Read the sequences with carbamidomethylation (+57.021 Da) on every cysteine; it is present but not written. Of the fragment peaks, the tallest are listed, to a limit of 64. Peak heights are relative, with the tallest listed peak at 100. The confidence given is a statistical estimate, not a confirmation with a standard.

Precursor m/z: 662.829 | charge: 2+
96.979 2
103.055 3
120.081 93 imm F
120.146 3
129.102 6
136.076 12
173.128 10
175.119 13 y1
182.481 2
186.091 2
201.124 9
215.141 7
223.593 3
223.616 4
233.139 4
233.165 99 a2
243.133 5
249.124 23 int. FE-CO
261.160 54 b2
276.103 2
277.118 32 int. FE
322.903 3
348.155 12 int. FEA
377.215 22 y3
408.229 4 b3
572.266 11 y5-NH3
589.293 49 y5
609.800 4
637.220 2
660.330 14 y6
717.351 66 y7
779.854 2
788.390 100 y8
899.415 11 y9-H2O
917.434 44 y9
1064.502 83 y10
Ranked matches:
  FIFEAGAPDTTR 99%
Chemical formula: C60H89N15O19
Calculated mass: 1323.6459 Da
Explained intensity: 89%
Cleavages seen: 8 of 11
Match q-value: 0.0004
Taxon: Verticillium dahliae

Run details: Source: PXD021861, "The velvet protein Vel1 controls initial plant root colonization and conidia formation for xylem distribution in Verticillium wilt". This one is from Verticillium dahliae JR2. Experimental condition: strain: JR2; material: mycelium; medium: potato dextrose medium; time: 72 h growth; extract: GFP-Trap affinity pull-down. The sample was digested using trypsin. Source instrument: Q Exactive HF. Peaks come from MaxQuant's processed lists, in which most multiply charged fragments are given as 1+.